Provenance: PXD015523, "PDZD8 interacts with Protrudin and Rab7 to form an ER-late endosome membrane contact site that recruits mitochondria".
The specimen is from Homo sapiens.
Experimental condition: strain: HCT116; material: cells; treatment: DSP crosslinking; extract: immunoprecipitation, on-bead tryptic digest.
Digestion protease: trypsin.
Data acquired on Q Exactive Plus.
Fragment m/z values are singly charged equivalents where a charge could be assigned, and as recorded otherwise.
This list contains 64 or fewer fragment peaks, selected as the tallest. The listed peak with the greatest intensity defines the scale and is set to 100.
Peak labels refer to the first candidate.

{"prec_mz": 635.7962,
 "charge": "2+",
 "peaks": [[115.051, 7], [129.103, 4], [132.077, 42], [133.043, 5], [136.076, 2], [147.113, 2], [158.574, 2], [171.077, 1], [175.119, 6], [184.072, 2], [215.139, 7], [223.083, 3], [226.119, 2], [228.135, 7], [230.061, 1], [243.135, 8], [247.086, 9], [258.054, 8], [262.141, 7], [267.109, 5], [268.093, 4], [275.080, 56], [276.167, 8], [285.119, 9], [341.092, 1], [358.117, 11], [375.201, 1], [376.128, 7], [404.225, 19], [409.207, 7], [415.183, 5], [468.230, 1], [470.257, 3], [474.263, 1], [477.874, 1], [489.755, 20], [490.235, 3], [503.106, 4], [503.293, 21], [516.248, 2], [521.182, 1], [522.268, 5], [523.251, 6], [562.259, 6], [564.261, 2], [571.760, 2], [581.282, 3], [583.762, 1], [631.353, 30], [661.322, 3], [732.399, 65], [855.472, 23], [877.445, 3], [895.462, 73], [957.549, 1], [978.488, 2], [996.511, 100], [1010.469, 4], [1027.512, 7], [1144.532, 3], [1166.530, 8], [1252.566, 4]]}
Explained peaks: y1 +R = 175.119; y2 +T = 276.167; y3 +Q = 404.225; y4 +V = 503.293; y5 +Q = 631.353; y6 +T = 732.399; y7 +Y = 895.462; y8 +T = 996.511; b2 +NC(cam) = 275.080; b3 +T = 376.128; y7-H2O = 877.445; y8-H2O 2+ = 489.755; b2-NH3 = 258.054; b3-H2O = 358.117; b4-H2O = 521.182; a2 = 247.086; internal QV = 228.135; imm. C(cam) = 133.043; imm. Y = 136.076
Assignment: NC(cam)TYTQVQTR, firm, 99%
PTMs: carbamidomethylation on C2
Elemental formula: C51H83N17O19S
Monoisotopic mass: 1269.5772 Da
Explained intensity: 68%
Bonds covered: 8 of 9
Neutral mass: 1269.578 Da